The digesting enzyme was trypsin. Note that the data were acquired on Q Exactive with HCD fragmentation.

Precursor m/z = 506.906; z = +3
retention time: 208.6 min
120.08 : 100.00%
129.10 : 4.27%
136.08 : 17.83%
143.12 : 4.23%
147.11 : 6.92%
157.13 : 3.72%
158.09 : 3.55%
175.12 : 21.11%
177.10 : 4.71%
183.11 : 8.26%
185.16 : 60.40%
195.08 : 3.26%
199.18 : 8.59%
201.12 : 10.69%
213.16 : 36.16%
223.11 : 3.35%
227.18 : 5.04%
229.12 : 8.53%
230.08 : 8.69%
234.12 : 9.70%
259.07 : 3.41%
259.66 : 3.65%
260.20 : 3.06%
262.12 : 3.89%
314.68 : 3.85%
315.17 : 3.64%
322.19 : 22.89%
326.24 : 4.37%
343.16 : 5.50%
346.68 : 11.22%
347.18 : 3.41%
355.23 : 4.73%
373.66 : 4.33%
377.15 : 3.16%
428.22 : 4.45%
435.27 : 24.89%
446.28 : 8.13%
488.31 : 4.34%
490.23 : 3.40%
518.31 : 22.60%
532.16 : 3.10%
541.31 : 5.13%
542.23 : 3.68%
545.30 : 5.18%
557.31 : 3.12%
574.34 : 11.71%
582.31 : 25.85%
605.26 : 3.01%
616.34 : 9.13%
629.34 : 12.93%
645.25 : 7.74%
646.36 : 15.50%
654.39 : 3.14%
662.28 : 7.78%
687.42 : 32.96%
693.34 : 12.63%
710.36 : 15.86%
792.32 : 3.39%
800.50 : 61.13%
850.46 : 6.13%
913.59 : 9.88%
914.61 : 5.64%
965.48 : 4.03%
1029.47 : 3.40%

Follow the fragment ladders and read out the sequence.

The precursor m/z of 506.906 at charge 3+ translates to a neutral mass of 1517.696 Da.

Series: y; read from: C-terminus; start: water plus a proton (19.018):
y1 175.12: +156.10 = R
y2 322.19: +147.07 = F
y3 435.27: +113.08 = L/I
y4 582.31: +147.04 = M(+15.99)
y5 710.36: +128.05 = Q
y? 1029.47: +319.11 = a stretch of undetermined residues
The gap from the last y ion to the whole peptide (MH+) is 489.23, which corresponds to a stretch of undetermined residues

Take a proton (1.007) as the start and read the b series from the N-terminus:
b2 229.12: +228.11 = a gap, perhaps D + L/I, or E + V, or M + P
b3 343.16: +114.04 = N
b4 490.23: +147.07 = F
b5 605.26: +115.03 = D
b6 662.28: +57.02 = G

Given the precursor mass, the b ion at 662.28 and the y ion at 710.36 break bonds that are 147.07 apart: F

Together the steps give <gap 228.11>NFDGFQM(+15.99)LFR, with each open stretch written as its mass. L = Leu or Ile.

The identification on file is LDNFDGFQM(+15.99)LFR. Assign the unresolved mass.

LD accounts for the 228.11 gap (calc. 228.111).
Calculated mass 1517.697 Da; observed 1517.696 Da.

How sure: very strong
Peak labels:
m/z 120.08: immonium F
m/z 158.09: y1-NH3
m/z 175.12: y1
m/z 201.12: a2
m/z 229.12: b2
m/z 322.19: y2
m/z 343.16: b3
m/z 377.15: int(DNF)
m/z 435.27: y3
m/z 490.23: b4
m/z 518.31: y4-CH4SO
m/z 582.31: y4
m/z 605.26: b5
m/z 645.25: b6-NH3
m/z 646.36: y5-CH4SO
m/z 662.28: b6
m/z 693.34: y5-NH3
m/z 710.36: y5
m/z 792.32: b7-NH3
m/z 965.48: y8-CH4SO
m/z 1029.47: y8